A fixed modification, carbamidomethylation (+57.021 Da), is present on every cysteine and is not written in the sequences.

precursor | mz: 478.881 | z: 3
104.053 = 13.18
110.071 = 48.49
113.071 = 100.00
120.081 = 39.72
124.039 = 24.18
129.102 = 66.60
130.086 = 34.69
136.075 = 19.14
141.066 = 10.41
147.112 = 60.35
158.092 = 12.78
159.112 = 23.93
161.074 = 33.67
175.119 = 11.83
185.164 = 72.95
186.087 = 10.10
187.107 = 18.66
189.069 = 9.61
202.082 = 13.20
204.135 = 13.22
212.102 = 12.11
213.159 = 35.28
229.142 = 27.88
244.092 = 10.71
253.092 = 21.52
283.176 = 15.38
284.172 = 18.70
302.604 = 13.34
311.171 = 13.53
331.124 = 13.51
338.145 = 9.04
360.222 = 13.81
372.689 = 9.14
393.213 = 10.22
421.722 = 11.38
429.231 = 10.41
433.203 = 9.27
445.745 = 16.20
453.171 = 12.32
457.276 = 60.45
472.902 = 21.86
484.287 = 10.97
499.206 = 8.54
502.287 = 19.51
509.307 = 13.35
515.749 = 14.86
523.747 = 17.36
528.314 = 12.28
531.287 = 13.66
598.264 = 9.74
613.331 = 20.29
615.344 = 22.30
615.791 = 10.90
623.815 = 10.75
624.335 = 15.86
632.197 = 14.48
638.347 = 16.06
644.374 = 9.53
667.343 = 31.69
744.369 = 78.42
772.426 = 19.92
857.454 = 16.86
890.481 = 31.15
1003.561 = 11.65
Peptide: GM[+15.9949]AEHDYSAPGGVK
Certainty: 0.99
Lower-ranked matches: none in contention
Chemical formula: C60H91N17O22S; Monoisotopic mass: 1433.6245 Da; From protein: Lipoxygenase (AXG93_2507s1220, A0A176W5K5); Position in protein: 732-745; Organism: Marchantia polymorpha
Assigned peaks:
129.102: y1-H2O
457.276: y5
147.112: y1
110.071: immonium H
130.086: y1-NH3
229.142: y5^2
615.344: y7
136.075: immonium Y
515.749: y10^2
360.222: y4
311.171: int PGGV
104.053: immonium M
453.171: int AEHD
528.314: y6
212.102: b3-CH4SO
615.791: y12^2
141.066: b2-CH4SO
338.145: int AEH
Further peaks fit a co-eluting peptide: VLMESIHK (2+, m/z 478.77): b2 213.159, y2 284.172, y4 484.287, y5 613.331, y6 744.369, y7 857.454

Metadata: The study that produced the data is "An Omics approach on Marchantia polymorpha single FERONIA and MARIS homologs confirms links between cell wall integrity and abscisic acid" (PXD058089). Biological source: Marchantia polymorpha. Sample details: run type: fraction series; material: thallus with rhizoids; pooled conditions: Tak-1, Tak-2, Mpfer-1, Mpmri-1; extract: strong cation exchange fractionation; fraction: SCX fraction 8. Protein cleavage by trypsin. Fragmentation: HCD; instrument: Q Exactive Plus.